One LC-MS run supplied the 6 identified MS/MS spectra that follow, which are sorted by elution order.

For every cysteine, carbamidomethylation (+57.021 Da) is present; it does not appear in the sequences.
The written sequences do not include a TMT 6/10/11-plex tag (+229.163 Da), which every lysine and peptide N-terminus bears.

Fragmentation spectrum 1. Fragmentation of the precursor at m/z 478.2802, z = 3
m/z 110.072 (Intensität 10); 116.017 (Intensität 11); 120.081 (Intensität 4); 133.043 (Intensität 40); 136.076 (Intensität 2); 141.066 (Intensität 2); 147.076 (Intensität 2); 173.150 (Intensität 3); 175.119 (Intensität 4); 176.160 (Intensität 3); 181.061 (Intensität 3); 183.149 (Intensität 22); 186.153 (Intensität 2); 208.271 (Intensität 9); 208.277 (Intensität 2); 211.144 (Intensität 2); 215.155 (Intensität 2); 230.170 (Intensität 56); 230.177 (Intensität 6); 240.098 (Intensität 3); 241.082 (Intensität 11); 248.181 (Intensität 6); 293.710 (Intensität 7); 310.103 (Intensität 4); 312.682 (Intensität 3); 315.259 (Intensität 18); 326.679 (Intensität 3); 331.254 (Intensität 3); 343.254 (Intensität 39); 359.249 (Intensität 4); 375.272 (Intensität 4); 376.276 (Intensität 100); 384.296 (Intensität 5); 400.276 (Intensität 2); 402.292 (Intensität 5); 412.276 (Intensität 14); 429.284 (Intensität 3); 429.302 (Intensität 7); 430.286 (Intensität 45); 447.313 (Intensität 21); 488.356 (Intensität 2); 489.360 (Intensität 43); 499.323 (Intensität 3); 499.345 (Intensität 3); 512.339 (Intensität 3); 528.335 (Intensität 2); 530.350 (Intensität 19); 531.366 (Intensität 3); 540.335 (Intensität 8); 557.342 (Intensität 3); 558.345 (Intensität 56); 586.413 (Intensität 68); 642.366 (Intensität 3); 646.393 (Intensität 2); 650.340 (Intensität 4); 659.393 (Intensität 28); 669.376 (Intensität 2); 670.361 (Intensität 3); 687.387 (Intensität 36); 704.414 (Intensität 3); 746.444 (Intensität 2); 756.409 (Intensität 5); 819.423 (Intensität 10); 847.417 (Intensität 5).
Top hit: LSQECPIK (confident, 99%)
Fragment matches:
m/z 110.072 (Intensität 10) <unassigned>; 116.017 (Intensität 11) <unassigned>; 120.081 (Intensität 4) <unassigned>; 133.043 (Intensität 40) <immonium C(cam)>; 136.076 (Intensität 2) <unassigned>; 141.066 (Intensität 2) <unassigned>; 147.076 (Intensität 2) <unassigned>; 173.150 (Intensität 3) <unassigned>; 175.119 (Intensität 4) <unassigned>; 176.160 (Intensität 3) <unassigned>; 181.061 (Intensität 3) <unassigned>; 183.149 (Intensität 22) <internal PI-CO>; 186.153 (Intensität 2) <unassigned>; 208.271 (Intensität 9) <unassigned>; 208.277 (Intensität 2) <unassigned>; 211.144 (Intensität 2) <internal PI>; 215.155 (Intensität 2) <unassigned>; 230.170 (Intensität 56) <intact tag>; 230.177 (Intensität 6) <unassigned>; 240.098 (Intensität 3) <unassigned>; 241.082 (Intensität 11) <unassigned>; 248.181 (Intensität 6) <unassigned>; 293.710 (Intensität 7) <y3²⁺>; 310.103 (Intensität 4) <unassigned>; 312.682 (Intensität 3) <unassigned>; 315.259 (Intensität 18) <a1>; 326.679 (Intensität 3) <unassigned>; 331.254 (Intensität 3) <unassigned>; 343.254 (Intensität 39) <b1>; 359.249 (Intensität 4) <y1-NH3>; 375.272 (Intensität 4) <unassigned>; 376.276 (Intensität 100) <y1>; 384.296 (Intensität 5) <unassigned>; 400.276 (Intensität 2) <unassigned>; 402.292 (Intensität 5) <a2>; 412.276 (Intensität 14) <b2-H2O>; 429.284 (Intensität 3) <unassigned>; 429.302 (Intensität 7) <unassigned>; 430.286 (Intensität 45) <b2>; 447.313 (Intensität 21) <unassigned>; 488.356 (Intensität 2) <unassigned>; 489.360 (Intensität 43) <y2>; 499.323 (Intensität 3) <unassigned>; 499.345 (Intensität 3) <unassigned>; 512.339 (Intensität 3) <unassigned>; 528.335 (Intensität 2) <unassigned>; 530.350 (Intensität 19) <a3>; 531.366 (Intensität 3) <unassigned>; 540.335 (Intensität 8) <b3-H2O>; 557.342 (Intensität 3) <unassigned>; 558.345 (Intensität 56) <b3>; 586.413 (Intensität 68) <y3>; 642.366 (Intensität 3) <unassigned>; 646.393 (Intensität 2) <unassigned>; 650.340 (Intensität 4) <unassigned>; 659.393 (Intensität 28) <a4>; 669.376 (Intensität 2) <b4-H2O>; 670.361 (Intensität 3) <b4-NH3>; 687.387 (Intensität 36) <b4>; 704.414 (Intensität 3) <unassigned>; 746.444 (Intensität 2) <y4>; 756.409 (Intensität 5) <unassigned>; 819.423 (Intensität 10) <a5>; 847.417 (Intensität 5) <b5>.

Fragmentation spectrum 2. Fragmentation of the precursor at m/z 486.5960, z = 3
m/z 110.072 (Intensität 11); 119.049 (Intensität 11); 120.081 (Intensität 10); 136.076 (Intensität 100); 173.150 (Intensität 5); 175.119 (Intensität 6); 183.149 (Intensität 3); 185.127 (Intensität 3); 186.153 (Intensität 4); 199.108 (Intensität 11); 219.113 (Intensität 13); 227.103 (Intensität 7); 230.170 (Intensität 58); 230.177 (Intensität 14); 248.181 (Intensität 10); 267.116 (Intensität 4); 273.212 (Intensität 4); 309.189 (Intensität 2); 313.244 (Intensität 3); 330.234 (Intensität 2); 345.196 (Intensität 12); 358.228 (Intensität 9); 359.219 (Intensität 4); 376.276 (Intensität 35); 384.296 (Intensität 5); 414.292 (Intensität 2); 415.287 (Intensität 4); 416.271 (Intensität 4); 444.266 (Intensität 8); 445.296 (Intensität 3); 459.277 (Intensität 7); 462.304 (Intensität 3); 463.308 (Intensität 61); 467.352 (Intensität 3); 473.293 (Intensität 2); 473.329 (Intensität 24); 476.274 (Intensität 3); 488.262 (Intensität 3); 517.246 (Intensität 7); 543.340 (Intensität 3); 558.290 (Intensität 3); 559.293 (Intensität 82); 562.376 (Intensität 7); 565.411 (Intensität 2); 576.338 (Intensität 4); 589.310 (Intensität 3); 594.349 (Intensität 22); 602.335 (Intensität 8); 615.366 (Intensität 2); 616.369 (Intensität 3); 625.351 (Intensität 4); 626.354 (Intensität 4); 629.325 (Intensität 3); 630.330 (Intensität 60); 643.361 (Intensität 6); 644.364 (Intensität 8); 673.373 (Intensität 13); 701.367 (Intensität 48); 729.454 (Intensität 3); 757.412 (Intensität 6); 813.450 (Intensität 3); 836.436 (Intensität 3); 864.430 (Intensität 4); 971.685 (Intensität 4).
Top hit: DVDAAYMSK (confident, 99%)
Fragment matches:
m/z 110.072 (Intensität 11) <unassigned>; 119.049 (Intensität 11) <unassigned>; 120.081 (Intensität 10) <unassigned>; 136.076 (Intensität 100) <immonium Y>; 173.150 (Intensität 5) <unassigned>; 175.119 (Intensität 6) <unassigned>; 183.149 (Intensität 3) <unassigned>; 185.127 (Intensität 3) <unassigned>; 186.153 (Intensität 4) <unassigned>; 199.108 (Intensität 11) <unassigned>; 219.113 (Intensität 13) <unassigned>; 227.103 (Intensität 7) <unassigned>; 230.170 (Intensität 58) <intact tag>; 230.177 (Intensität 14) <unassigned>; 248.181 (Intensität 10) <unassigned>; 267.116 (Intensität 4) <unassigned>; 273.212 (Intensität 4) <unassigned>; 309.189 (Intensität 2) <unassigned>; 313.244 (Intensität 3) <unassigned>; 330.234 (Intensität 2) <unassigned>; 345.196 (Intensität 12) <b1>; 358.228 (Intensität 9) <unassigned>; 359.219 (Intensität 4) <unassigned>; 376.276 (Intensität 35) <y1>; 384.296 (Intensität 5) <unassigned>; 414.292 (Intensität 2) <unassigned>; 415.287 (Intensität 4) <unassigned>; 416.271 (Intensität 4) <a2>; 444.266 (Intensität 8) <b2>; 445.296 (Intensität 3) <y2-H2O>; 459.277 (Intensität 7) <unassigned>; 462.304 (Intensität 3) <unassigned>; 463.308 (Intensität 61) <y2>; 467.352 (Intensität 3) <unassigned>; 473.293 (Intensität 2) <unassigned>; 473.329 (Intensität 24) <unassigned>; 476.274 (Intensität 3) <unassigned>; 488.262 (Intensität 3) <unassigned>; 517.246 (Intensität 7) <unassigned>; 543.340 (Intensität 3) <unassigned>; 558.290 (Intensität 3) <unassigned>; 559.293 (Intensität 82) <b3>; 562.376 (Intensität 7) <unassigned>; 565.411 (Intensität 2) <unassigned>; 576.338 (Intensität 4) <y3-H2O>; 589.310 (Intensität 3) <unassigned>; 594.349 (Intensität 22) <y3>; 602.335 (Intensität 8) <a4>; 615.366 (Intensität 2) <unassigned>; 616.369 (Intensität 3) <unassigned>; 625.351 (Intensität 4) <unassigned>; 626.354 (Intensität 4) <unassigned>; 629.325 (Intensität 3) <unassigned>; 630.330 (Intensität 60) <b4>; 643.361 (Intensität 6) <unassigned>; 644.364 (Intensität 8) <unassigned>; 673.373 (Intensität 13) <a5>; 701.367 (Intensität 48) <b5>; 729.454 (Intensität 3) <unassigned>; 757.412 (Intensität 6) <y4>; 813.450 (Intensität 3) <unassigned>; 836.436 (Intensität 3) <a6>; 864.430 (Intensität 4) <b6>; 971.685 (Intensität 4) <unassigned>.

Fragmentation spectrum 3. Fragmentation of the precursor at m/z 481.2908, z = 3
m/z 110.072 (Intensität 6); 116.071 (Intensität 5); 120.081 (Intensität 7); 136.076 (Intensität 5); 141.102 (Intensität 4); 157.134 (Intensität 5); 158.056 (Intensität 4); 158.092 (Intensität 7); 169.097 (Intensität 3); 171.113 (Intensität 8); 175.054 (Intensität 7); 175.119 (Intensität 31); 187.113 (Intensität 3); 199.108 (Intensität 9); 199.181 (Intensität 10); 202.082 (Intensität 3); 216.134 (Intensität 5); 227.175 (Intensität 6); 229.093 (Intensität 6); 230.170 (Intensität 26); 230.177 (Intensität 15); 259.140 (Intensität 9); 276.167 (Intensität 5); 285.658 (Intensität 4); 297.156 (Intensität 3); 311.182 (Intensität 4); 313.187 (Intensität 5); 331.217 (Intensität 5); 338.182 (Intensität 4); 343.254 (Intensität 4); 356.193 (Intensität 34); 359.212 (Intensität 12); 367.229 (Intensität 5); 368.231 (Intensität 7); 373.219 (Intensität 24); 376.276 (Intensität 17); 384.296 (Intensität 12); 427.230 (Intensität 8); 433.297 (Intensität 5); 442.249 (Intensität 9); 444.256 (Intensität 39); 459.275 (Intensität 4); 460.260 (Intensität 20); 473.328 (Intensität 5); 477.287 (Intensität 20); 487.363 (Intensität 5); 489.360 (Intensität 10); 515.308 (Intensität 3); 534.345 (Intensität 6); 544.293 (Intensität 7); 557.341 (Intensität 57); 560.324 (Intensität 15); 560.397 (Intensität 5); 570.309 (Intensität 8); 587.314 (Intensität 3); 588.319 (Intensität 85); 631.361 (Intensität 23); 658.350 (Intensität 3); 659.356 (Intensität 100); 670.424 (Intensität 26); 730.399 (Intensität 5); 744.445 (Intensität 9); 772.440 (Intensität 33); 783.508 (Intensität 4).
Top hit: ETQALILAPTR (confident, 99%)
Fragment matches:
m/z 110.072 (Intensität 6) <unassigned>; 116.071 (Intensität 5) <unassigned>; 120.081 (Intensität 7) <unassigned>; 136.076 (Intensität 5) <unassigned>; 141.102 (Intensität 4) <internal AP-CO>; 157.134 (Intensität 5) <unassigned>; 158.056 (Intensität 4) <unassigned>; 158.092 (Intensität 7) <y1-NH3>; 169.097 (Intensität 3) <internal AP>; 171.113 (Intensität 8) <internal PT-CO>; 175.054 (Intensität 7) <unassigned>; 175.119 (Intensität 31) <y1>; 187.113 (Intensität 3) <y3²⁺>; 199.108 (Intensität 9) <internal PT>; 199.181 (Intensität 10) <internal LI-CO>; 202.082 (Intensität 3) <unassigned>; 216.134 (Intensität 5) <unassigned>; 227.175 (Intensität 6) <internal LI>; 229.093 (Intensität 6) <unassigned>; 230.170 (Intensität 26) <intact tag>; 230.177 (Intensität 15) <unassigned>; 259.140 (Intensität 9) <y2-NH3>; 276.167 (Intensität 5) <y2>; 285.658 (Intensität 4) <unassigned>; 297.156 (Intensität 3) <unassigned>; 311.182 (Intensität 4) <unassigned>; 313.187 (Intensität 5) <internal QAL>; 331.217 (Intensität 5) <a1>; 338.182 (Intensität 4) <unassigned>; 343.254 (Intensität 4) <unassigned>; 356.193 (Intensität 34) <y3-NH3>; 359.212 (Intensität 12) <b1>; 367.229 (Intensität 5) <unassigned>; 368.231 (Intensität 7) <unassigned>; 373.219 (Intensität 24) <y3>; 376.276 (Intensität 17) <unassigned>; 384.296 (Intensität 12) <unassigned>; 427.230 (Intensität 8) <y4-NH3>; 433.297 (Intensität 5) <unassigned>; 442.249 (Intensität 9) <b2-H2O>; 444.256 (Intensität 39) <y4>; 459.275 (Intensität 4) <unassigned>; 460.260 (Intensität 20) <b2>; 473.328 (Intensität 5) <unassigned>; 477.287 (Intensität 20) <unassigned>; 487.363 (Intensität 5) <unassigned>; 489.360 (Intensität 10) <unassigned>; 515.308 (Intensität 3) <unassigned>; 534.345 (Intensität 6) <unassigned>; 544.293 (Intensität 7) <unassigned>; 557.341 (Intensität 57) <y5>; 560.324 (Intensität 15) <a3>; 560.397 (Intensität 5) <unassigned>; 570.309 (Intensität 8) <b3-H2O>; 587.314 (Intensität 3) <unassigned>; 588.319 (Intensität 85) <b3>; 631.361 (Intensität 23) <a4>; 658.350 (Intensität 3) <unassigned>; 659.356 (Intensität 100) <b4>; 670.424 (Intensität 26) <y6>; 730.399 (Intensität 5) <unassigned>; 744.445 (Intensität 9) <a5>; 772.440 (Intensität 33) <b5>; 783.508 (Intensität 4) <y7>.

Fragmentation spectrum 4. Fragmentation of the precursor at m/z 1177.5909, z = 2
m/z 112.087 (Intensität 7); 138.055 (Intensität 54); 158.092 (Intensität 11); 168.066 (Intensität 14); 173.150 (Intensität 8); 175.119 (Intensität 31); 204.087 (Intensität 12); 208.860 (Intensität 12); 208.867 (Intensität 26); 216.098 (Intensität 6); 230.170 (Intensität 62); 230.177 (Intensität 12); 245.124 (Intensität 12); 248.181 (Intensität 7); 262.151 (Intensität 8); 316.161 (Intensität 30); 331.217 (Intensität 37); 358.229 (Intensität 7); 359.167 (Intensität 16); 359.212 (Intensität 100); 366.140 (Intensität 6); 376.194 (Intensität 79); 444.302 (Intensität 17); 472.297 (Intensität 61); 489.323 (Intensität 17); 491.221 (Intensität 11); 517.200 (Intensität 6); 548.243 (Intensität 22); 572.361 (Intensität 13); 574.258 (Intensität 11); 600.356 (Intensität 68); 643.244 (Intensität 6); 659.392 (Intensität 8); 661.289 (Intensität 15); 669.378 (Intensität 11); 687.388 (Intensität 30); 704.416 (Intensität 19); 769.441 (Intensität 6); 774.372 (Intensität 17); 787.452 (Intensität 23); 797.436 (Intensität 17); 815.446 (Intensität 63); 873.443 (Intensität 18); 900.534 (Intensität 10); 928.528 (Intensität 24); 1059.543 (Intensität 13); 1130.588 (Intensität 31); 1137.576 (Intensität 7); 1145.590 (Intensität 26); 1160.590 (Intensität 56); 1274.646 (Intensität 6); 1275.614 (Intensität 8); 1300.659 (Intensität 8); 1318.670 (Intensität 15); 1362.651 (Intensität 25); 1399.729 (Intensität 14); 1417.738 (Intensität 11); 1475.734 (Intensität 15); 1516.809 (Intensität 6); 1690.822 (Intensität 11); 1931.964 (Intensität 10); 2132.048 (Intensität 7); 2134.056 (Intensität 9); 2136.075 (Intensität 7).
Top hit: ELQSQISDTSVVLSM(ox)DNSR (confident, 99%)
Fragment matches:
m/z 112.087 (Intensität 7) <immonium R-NH3>; 138.055 (Intensität 54) <unassigned>; 158.092 (Intensität 11) <y1-NH3>; 168.066 (Intensität 14) <unassigned>; 173.150 (Intensität 8) <unassigned>; 175.119 (Intensität 31) <y1>; 204.087 (Intensität 12) <unassigned>; 208.860 (Intensität 12) <unassigned>; 208.867 (Intensität 26) <unassigned>; 216.098 (Intensität 6) <internal QS>; 230.170 (Intensität 62) <intact tag>; 230.177 (Intensität 12) <unassigned>; 245.124 (Intensität 12) <y2-NH3>; 248.181 (Intensität 7) <unassigned>; 262.151 (Intensität 8) <y2>; 316.161 (Intensität 30) <unassigned>; 331.217 (Intensität 37) <a1>; 358.229 (Intensität 7) <unassigned>; 359.167 (Intensität 16) <y3-NH3>; 359.212 (Intensität 100) <b1>; 366.140 (Intensität 6) <unassigned>; 376.194 (Intensität 79) <y3>; 444.302 (Intensität 17) <a2>; 472.297 (Intensität 61) <b2>; 489.323 (Intensität 17) <unassigned>; 491.221 (Intensität 11) <y4>; 517.200 (Intensität 6) <unassigned>; 548.243 (Intensität 22) <unassigned>; 572.361 (Intensität 13) <a3>; 574.258 (Intensität 11) <y5-CH4SO>; 600.356 (Intensität 68) <b3>; 643.244 (Intensität 6) <unassigned>; 659.392 (Intensität 8) <a4>; 661.289 (Intensität 15) <y6-CH4SO>; 669.378 (Intensität 11) <b4-H2O>; 687.388 (Intensität 30) <b4>; 704.416 (Intensität 19) <unassigned>; 769.441 (Intensität 6) <unassigned>; 774.372 (Intensität 17) <y7-CH4SO>; 787.452 (Intensität 23) <a5>; 797.436 (Intensität 17) <b5-H2O>; 815.446 (Intensität 63) <b5>; 873.443 (Intensität 18) <y8-CH4SO>; 900.534 (Intensität 10) <a6>; 928.528 (Intensität 24) <b6>; 1059.543 (Intensität 13) <y10-CH4SO>; 1130.588 (Intensität 31) <b8>; 1137.576 (Intensität 7) <unassigned>; 1145.590 (Intensität 26) <parent-CH4SO²⁺>; 1160.590 (Intensität 56) <y11-CH4SO>; 1274.646 (Intensität 6) <unassigned>; 1275.614 (Intensität 8) <y12-CH4SO>; 1300.659 (Intensität 8) <b10-H2O>; 1318.670 (Intensität 15) <b10>; 1362.651 (Intensität 25) <y13-CH4SO>; 1399.729 (Intensität 14) <b11-H2O>; 1417.738 (Intensität 11) <b11>; 1475.734 (Intensität 15) <y14-CH4SO>; 1516.809 (Intensität 6) <b12>; 1690.822 (Intensität 11) <y16-CH4SO>; 1931.964 (Intensität 10) <y18-CH4SO>; 2132.048 (Intensität 7) <unassigned>; 2134.056 (Intensität 9) <unassigned>; 2136.075 (Intensität 7) <unassigned>.

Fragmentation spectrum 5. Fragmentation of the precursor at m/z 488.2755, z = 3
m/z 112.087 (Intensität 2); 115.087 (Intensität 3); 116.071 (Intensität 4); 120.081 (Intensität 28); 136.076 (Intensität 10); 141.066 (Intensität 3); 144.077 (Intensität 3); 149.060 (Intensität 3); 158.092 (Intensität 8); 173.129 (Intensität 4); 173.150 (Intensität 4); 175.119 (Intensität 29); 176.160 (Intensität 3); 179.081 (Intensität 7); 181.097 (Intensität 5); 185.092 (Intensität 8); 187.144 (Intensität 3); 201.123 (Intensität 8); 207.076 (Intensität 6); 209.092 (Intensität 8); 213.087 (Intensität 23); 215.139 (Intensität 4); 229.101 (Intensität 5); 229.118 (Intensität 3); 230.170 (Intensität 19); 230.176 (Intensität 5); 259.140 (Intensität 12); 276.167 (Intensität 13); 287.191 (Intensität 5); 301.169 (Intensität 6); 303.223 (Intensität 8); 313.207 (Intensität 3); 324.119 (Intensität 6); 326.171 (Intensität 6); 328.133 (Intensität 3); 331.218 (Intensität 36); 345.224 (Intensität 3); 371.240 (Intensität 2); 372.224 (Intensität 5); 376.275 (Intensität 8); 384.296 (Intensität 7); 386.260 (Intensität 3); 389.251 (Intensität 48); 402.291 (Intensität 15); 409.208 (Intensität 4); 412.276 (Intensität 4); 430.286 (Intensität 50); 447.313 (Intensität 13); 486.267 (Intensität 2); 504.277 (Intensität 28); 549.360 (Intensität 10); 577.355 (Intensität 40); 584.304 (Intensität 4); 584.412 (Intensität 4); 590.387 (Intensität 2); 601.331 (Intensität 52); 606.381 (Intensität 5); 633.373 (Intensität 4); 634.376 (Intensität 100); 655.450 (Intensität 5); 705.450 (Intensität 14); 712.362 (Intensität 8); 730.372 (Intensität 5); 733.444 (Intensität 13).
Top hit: TVFGVEPDLTR (confident, 99%)
Fragment matches:
m/z 112.087 (Intensität 2) <immonium R-NH3>; 115.087 (Intensität 3) <unassigned>; 116.071 (Intensität 4) <unassigned>; 120.081 (Intensität 28) <immonium F>; 136.076 (Intensität 10) <unassigned>; 141.066 (Intensität 3) <unassigned>; 144.077 (Intensität 3) <unassigned>; 149.060 (Intensität 3) <unassigned>; 158.092 (Intensität 8) <y1-NH3>; 173.129 (Intensität 4) <unassigned>; 173.150 (Intensität 4) <unassigned>; 175.119 (Intensität 29) <y1>; 176.160 (Intensität 3) <unassigned>; 179.081 (Intensität 7) <unassigned>; 181.097 (Intensität 5) <unassigned>; 185.092 (Intensität 8) <internal PD-CO>; 187.144 (Intensität 3) <internal LT-CO>; 201.123 (Intensität 8) <internal VE-CO>; 207.076 (Intensität 6) <unassigned>; 209.092 (Intensität 8) <unassigned>; 213.087 (Intensität 23) <internal PD>; 215.139 (Intensität 4) <internal LT>; 229.101 (Intensität 5) <unassigned>; 229.118 (Intensität 3) <internal VE>; 230.170 (Intensität 19) <intact tag>; 230.176 (Intensität 5) <unassigned>; 259.140 (Intensität 12) <y2-NH3>; 276.167 (Intensität 13) <y2>; 287.191 (Intensität 5) <unassigned>; 301.169 (Intensität 6) <y5²⁺>; 303.223 (Intensität 8) <a1>; 313.207 (Intensität 3) <unassigned>; 324.119 (Intensität 6) <unassigned>; 326.171 (Intensität 6) <internal VEP>; 328.133 (Intensität 3) <unassigned>; 331.218 (Intensität 36) <b1>; 345.224 (Intensität 3) <unassigned>; 371.240 (Intensität 2) <y3-H2O>; 372.224 (Intensität 5) <y3-NH3>; 376.275 (Intensität 8) <unassigned>; 384.296 (Intensität 7) <unassigned>; 386.260 (Intensität 3) <unassigned>; 389.251 (Intensität 48) <y3>; 402.291 (Intensität 15) <a2>; 409.208 (Intensität 4) <unassigned>; 412.276 (Intensität 4) <b2-H2O>; 430.286 (Intensität 50) <b2>; 447.313 (Intensität 13) <unassigned>; 486.267 (Intensität 2) <y4-H2O>; 504.277 (Intensität 28) <y4>; 549.360 (Intensität 10) <a3>; 577.355 (Intensität 40) <b3>; 584.304 (Intensität 4) <y5-NH3>; 584.412 (Intensität 4) <unassigned>; 590.387 (Intensität 2) <unassigned>; 601.331 (Intensität 52) <y5>; 606.381 (Intensität 5) <a4>; 633.373 (Intensität 4) <unassigned>; 634.376 (Intensität 100) <b4>; 655.450 (Intensität 5) <unassigned>; 705.450 (Intensität 14) <a5>; 712.362 (Intensität 8) <y6-H2O>; 730.372 (Intensität 5) <y6>; 733.444 (Intensität 13) <b5>.

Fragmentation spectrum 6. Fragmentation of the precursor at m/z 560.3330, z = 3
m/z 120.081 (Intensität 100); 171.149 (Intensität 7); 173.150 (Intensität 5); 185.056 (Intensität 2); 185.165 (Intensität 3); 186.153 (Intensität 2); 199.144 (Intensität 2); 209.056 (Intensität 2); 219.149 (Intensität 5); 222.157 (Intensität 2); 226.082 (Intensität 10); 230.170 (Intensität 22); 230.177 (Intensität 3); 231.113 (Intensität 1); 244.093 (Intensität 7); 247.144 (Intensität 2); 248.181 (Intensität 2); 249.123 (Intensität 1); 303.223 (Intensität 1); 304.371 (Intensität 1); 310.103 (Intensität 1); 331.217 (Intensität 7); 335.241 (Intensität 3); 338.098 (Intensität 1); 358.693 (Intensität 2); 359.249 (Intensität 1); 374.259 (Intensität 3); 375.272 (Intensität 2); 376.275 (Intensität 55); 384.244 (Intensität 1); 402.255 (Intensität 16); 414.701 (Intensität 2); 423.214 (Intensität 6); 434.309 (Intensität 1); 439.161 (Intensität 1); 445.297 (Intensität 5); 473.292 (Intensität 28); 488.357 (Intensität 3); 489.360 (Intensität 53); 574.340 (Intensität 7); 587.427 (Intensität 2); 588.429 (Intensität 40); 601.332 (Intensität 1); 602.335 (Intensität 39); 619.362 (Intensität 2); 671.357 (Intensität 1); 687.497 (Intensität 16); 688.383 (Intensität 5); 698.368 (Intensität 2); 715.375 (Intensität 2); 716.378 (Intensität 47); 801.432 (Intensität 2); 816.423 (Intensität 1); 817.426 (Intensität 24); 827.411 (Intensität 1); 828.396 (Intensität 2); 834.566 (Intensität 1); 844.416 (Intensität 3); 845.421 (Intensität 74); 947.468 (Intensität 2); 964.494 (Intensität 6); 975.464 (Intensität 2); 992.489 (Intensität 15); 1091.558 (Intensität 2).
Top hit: TAAENEFVVLK (confident, 98%)
Fragment matches:
m/z 120.081 (Intensität 100) <immonium F>; 171.149 (Intensität 7) <internal VV-CO>; 173.150 (Intensität 5) <unassigned>; 185.056 (Intensität 2) <unassigned>; 185.165 (Intensität 3) <unassigned>; 186.153 (Intensität 2) <unassigned>; 199.144 (Intensität 2) <internal VV>; 209.056 (Intensität 2) <unassigned>; 219.149 (Intensität 5) <internal FV-CO>; 222.157 (Intensität 2) <unassigned>; 226.082 (Intensität 10) <internal EN-H2O>; 230.170 (Intensität 22) <intact tag>; 230.177 (Intensität 3) <unassigned>; 231.113 (Intensität 1) <unassigned>; 244.093 (Intensität 7) <internal EN>; 247.144 (Intensität 2) <internal FV>; 248.181 (Intensität 2) <unassigned>; 249.123 (Intensität 1) <unassigned>; 303.223 (Intensität 1) <a1>; 304.371 (Intensität 1) <unassigned>; 310.103 (Intensität 1) <unassigned>; 331.217 (Intensität 7) <b1>; 335.241 (Intensität 3) <unassigned>; 338.098 (Intensität 1) <unassigned>; 358.693 (Intensität 2) <unassigned>; 359.249 (Intensität 1) <y1-NH3>; 374.259 (Intensität 3) <a2>; 375.272 (Intensität 2) <unassigned>; 376.275 (Intensität 55) <y1>; 384.244 (Intensität 1) <b2-H2O>; 402.255 (Intensität 16) <b2>; 414.701 (Intensität 2) <unassigned>; 423.214 (Intensität 6) <unassigned>; 434.309 (Intensität 1) <unassigned>; 439.161 (Intensität 1) <unassigned>; 445.297 (Intensität 5) <a3>; 473.292 (Intensität 28) <b3>; 488.357 (Intensität 3) <unassigned>; 489.360 (Intensität 53) <y2>; 574.340 (Intensität 7) <a4>; 587.427 (Intensität 2) <unassigned>; 588.429 (Intensität 40) <y3>; 601.332 (Intensität 1) <unassigned>; 602.335 (Intensität 39) <b4>; 619.362 (Intensität 2) <unassigned>; 671.357 (Intensität 1) <unassigned>; 687.497 (Intensität 16) <y4>; 688.383 (Intensität 5) <a5>; 698.368 (Intensität 2) <b5-H2O>; 715.375 (Intensität 2) <unassigned>; 716.378 (Intensität 47) <b5>; 801.432 (Intensität 2) <unassigned>; 816.423 (Intensität 1) <unassigned>; 817.426 (Intensität 24) <a6>; 827.411 (Intensität 1) <b6-H2O>; 828.396 (Intensität 2) <b6-NH3>; 834.566 (Intensität 1) <y5>; 844.416 (Intensität 3) <unassigned>; 845.421 (Intensität 74) <b6>; 947.468 (Intensität 2) <unassigned>; 964.494 (Intensität 6) <a7>; 975.464 (Intensität 2) <b7-NH3>; 992.489 (Intensität 15) <b7>; 1091.558 (Intensität 2) <b8>.

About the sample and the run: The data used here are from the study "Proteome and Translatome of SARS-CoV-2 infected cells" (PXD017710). The sample is from Homo sapiens. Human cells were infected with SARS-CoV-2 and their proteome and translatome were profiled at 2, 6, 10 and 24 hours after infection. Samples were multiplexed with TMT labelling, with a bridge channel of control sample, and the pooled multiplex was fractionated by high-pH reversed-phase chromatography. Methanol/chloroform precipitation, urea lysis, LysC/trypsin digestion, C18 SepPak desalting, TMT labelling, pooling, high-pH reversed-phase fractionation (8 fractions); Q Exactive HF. Sample details: run type: fraction series; material: cells; fraction: 4. Digestion protease: trypsin. Mass spectrometer Q Exactive HF, fragmentation HCD.